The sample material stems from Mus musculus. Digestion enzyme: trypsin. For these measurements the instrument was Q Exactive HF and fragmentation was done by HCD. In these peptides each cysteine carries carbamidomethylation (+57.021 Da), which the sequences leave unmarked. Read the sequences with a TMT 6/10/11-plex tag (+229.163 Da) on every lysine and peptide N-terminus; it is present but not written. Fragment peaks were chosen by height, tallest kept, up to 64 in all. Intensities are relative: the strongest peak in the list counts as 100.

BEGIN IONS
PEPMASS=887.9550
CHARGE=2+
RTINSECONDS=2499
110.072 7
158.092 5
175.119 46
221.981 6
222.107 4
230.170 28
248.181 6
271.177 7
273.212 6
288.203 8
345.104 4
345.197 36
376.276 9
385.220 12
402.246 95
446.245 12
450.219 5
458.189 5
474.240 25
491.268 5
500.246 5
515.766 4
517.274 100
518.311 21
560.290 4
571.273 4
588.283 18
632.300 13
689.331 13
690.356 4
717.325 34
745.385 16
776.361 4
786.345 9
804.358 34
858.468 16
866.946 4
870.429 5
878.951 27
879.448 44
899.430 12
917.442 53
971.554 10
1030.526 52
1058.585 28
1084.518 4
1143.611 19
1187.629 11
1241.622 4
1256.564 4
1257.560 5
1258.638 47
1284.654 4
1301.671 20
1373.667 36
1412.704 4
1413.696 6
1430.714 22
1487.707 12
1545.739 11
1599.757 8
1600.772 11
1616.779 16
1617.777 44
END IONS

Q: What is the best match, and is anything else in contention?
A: DENESLLLDDNIR
How sure: 99%

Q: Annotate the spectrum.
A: y1-NH3 158.092, y1 175.119, whole tag 230.170, y2-NH3 271.177, y2 288.203, internal DDN 345.104, b1 345.197, y3-NH3 385.220, y3 402.246, a2 446.245, internal LDDN 458.189, b2 474.240, y4-NH3 500.246, y4 517.274, a3 560.290, b3 588.283, y5 632.300, a4 689.331, b4 717.325, y6 745.385, a5 776.361, b5-H2O 786.345, b5 804.358, y7 858.468, parent-H2O^2 878.951, parent-NH3^2 879.448, b6-H2O 899.430, b6 917.442, y8 971.554, b7 1030.526, y9 1058.585, b8 1143.611, y10 1187.629, b9-NH3 1241.622, b9 1258.638, y11-NH3 1284.654, y11 1301.671, b10 1373.667, y12-H2O 1412.704, y12-NH3 1413.696, y12 1430.714, b11 1487.707

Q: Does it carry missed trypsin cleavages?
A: The peptide contains none.

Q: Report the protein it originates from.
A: Ceruloplasmin (Cp, Q61147), residues 581 to 593.

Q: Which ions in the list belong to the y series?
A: y1, y2, y3, y4, y5, y6, y7, y8, y9, y10, y11 and y12.